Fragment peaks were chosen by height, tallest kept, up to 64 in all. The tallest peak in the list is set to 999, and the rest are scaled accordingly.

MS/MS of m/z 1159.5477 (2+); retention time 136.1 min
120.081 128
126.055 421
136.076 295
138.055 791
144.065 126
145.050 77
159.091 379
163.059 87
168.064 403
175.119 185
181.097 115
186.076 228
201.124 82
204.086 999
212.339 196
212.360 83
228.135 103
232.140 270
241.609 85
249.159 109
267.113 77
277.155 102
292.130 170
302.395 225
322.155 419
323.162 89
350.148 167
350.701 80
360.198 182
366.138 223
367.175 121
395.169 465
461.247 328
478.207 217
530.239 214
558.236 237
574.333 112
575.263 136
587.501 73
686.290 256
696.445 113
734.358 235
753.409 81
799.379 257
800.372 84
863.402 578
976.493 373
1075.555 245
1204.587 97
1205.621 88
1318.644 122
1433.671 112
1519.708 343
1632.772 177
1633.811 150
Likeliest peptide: (-17.03)-QPWYQLSNNEVIEC(+57.02)ITQGR (almost certain, 99%)
Modifications: cyclisation to pyroglutamate on the N-terminus and carbamidomethylation on C14
Monoisotopic mass: 2317.0797 Da
Precursor error: +0.5 ppm
Backbone bonds with an ion: 15 of 18
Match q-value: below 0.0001
Order not shown by the fragments: Q1-W3, S7-N8
Marked peaks: 863.40 y7 | 395.17 b3 | 322.16 int. WY-CO | 159.09 immonium W | 976.49 y8 | 1519.71 y13 | 461.25 y4 | 136.08 immonium Y | 232.14 y2 | 799.38 b6 | 686.29 b5 | 1075.56 y9 | 558.24 b4 | 734.36 y6 | 478.21 int. WYQ | 530.24 a4 | 175.12 y1 | 360.20 y3 | 1632.77 y14 | 292.13 int. YQ | 350.15 int. WY | 575.26 int. PWYQ | 1318.64 y11 | 367.18 a3 | 181.10 a2 | 574.33 y5 | 1204.59 y10 | 323.16 int. WY-CO M+1 | 800.37 b6 M+1 | 201.12 int. LS

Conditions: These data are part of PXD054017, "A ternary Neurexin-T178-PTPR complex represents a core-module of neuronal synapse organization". Species listed for the study: Mus musculus and Rattus norvegicus. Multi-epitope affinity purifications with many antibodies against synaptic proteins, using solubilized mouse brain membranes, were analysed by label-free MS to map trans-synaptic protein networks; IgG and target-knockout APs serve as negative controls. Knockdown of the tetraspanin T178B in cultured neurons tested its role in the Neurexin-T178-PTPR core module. Conditions of this sample: material: brain membrane fraction; treatment: none (input membranes); method: Q Exactive HF-X, HCD top25. Cleavage enzyme: trypsin. Fragmented using HCD.